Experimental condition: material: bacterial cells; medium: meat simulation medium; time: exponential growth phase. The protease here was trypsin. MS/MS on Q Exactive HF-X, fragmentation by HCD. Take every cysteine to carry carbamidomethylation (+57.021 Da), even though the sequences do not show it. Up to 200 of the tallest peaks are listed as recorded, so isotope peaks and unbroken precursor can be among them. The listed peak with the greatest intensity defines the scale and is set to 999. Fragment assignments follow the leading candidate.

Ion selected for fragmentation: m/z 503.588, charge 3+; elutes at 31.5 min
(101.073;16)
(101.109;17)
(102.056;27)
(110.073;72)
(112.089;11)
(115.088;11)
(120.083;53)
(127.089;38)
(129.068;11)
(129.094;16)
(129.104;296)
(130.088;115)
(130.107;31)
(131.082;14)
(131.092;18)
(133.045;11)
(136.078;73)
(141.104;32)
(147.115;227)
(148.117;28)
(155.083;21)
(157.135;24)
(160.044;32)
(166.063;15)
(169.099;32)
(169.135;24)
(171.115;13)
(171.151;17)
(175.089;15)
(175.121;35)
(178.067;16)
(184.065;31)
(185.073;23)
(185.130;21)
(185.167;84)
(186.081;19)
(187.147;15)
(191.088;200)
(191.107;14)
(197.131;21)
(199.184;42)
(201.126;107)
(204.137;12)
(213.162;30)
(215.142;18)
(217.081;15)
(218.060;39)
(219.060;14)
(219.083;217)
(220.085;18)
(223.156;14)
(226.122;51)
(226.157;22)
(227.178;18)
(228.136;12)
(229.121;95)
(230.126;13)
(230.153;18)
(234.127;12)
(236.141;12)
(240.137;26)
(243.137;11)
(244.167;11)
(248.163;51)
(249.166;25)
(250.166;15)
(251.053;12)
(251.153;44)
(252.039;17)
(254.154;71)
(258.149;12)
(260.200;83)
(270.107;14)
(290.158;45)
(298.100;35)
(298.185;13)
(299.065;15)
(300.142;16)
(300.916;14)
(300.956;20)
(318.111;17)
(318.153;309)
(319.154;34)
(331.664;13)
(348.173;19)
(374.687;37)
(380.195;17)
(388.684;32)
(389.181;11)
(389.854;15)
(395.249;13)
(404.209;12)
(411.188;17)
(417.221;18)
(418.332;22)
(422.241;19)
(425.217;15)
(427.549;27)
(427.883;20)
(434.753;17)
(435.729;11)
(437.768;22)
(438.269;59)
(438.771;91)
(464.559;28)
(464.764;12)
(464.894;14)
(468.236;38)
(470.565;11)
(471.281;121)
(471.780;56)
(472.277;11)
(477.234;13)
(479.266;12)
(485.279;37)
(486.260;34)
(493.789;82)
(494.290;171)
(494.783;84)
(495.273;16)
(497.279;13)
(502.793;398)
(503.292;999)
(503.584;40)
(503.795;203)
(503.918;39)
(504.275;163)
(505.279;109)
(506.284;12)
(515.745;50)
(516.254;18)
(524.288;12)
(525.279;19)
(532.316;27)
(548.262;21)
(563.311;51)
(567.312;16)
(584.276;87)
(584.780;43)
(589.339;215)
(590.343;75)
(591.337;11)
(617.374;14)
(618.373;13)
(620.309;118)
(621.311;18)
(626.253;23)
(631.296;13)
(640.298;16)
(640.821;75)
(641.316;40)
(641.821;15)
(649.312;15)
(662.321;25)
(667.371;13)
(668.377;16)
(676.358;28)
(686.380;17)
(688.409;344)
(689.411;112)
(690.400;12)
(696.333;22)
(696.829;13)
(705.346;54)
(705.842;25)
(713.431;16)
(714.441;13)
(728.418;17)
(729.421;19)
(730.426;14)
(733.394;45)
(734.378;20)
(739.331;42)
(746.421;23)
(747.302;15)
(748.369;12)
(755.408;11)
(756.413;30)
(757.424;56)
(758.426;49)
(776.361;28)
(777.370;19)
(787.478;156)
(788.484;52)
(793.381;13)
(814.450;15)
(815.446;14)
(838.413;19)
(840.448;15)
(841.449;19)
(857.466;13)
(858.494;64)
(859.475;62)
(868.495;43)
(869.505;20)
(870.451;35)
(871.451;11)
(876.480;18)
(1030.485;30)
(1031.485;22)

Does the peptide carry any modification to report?
None to report.

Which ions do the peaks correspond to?
102.056 is imm(E); 110.073 is imm(H); 112.089 is imm(R-NH3); 133.045 is imm(C(cam)); 175.121 is y1; 201.126 is a2; 229.121 is b2; 230.126 is b2 isotope; 240.137 is b4++; 388.684 is b6++; 389.854 is y10+++; 427.549 is y11+++; 427.883 is y11+++ isotope; 435.729 is y8++; 470.565 is y12+++; 479.266 is b4; 503.584 is prec+++; 503.918 is prec+++ isotope; 515.745 is y9++; 584.276 is y10++; 584.780 is y10++ isotope; 620.309 is y6; 621.311 is y6 isotope; 640.821 is y11++; 696.333 is y12-H2O++; 696.829 is y12-H2O++ isotope; 705.346 is y12++; 705.842 is y12++ isotope; 733.394 is y7; 748.369 is a6; 776.361 is b6; 777.370 is b6 isotope; 870.451 is y8; 871.451 is y8 isotope; 1030.485 is y9; 1031.485 is y9 isotope

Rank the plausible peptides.
VELHCHLDGSVSR
Conf.: 0.99